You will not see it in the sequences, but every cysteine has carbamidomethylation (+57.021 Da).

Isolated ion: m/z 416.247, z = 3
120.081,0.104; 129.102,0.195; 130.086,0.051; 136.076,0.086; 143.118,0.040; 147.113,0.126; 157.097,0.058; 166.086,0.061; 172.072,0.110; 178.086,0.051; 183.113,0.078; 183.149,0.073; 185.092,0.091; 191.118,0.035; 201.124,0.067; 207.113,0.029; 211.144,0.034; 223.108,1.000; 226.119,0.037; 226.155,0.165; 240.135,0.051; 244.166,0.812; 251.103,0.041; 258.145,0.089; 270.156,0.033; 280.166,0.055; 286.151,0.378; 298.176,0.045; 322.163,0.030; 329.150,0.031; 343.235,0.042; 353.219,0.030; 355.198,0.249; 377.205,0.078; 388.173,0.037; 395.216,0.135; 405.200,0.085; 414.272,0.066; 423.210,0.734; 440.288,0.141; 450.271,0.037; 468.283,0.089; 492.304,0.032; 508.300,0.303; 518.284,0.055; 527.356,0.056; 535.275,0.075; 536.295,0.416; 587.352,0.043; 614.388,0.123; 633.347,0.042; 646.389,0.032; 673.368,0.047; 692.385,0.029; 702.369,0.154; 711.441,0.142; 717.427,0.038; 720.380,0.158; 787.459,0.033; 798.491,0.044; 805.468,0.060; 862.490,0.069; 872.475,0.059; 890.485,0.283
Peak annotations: 147.113 is y1 +K, 244.166 is y2 +P, 414.272 is y4 +GI, 527.356 is y5 +L, 614.388 is y6 +S, 711.441 is y7 +P, 286.151 is b2 +ER, 423.210 is b3 +H, 536.295 is b4 +L, 633.347 is b5 +P, 720.380 is b6 +S, 890.485 is b8 +LG, 129.102 is y1-H2O, 130.086 is y1-NH3, 226.155 is y2-H2O, 405.200 is b3-H2O, 518.284 is b4-H2O, 702.369 is b6-H2O, 872.475 is b8-H2O, 395.216 is a3, 508.300 is a4, 692.385 is a6, 862.490 is a8, 157.097 is internal PS-CO, 183.113 is internal SL-H2O, 183.149 is internal LP-CO, 185.092 is internal PS, 201.124 is internal SL, 211.144 is internal LP, 240.135 is internal SLG-H2O, 258.145 is internal SLG, 280.166 is internal LPS-H2O, 298.176 is internal LPS, 355.198 is internal PSLG, 468.283 is internal PSLGI
Best hit: ERHLPSLGIPK (prob. 99%)
PTMs: none
Elemental formula: C56H95N17O15
Bond coverage: 9 of 10
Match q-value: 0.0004
Protein match: Small ribosomal subunit protein mS31 (mrps-31, Q09261)
Species: Caenorhabditis elegans
Neutral mass: 1245.719 Da
Termini: one end was not made by the enzyme

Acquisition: Species sampled: Caenorhabditis elegans. Sample conditions: strain: syp-4::ha(ie29); gfp::cosa-1(meIs8); genotype: HA-tagged SYP-4, GFP-tagged COSA-1; material: meiotic nuclei from germline; time: young adult (48 hours after L1); medium: peptone-enriched nematode growth medium with E. coli OP50; treatment: bait: anti-HA antibody (SYP-4::HA); extract: anti-HA immunoprecipitation, in-gel digestion. The enzyme used for digestion was chymotrypsin.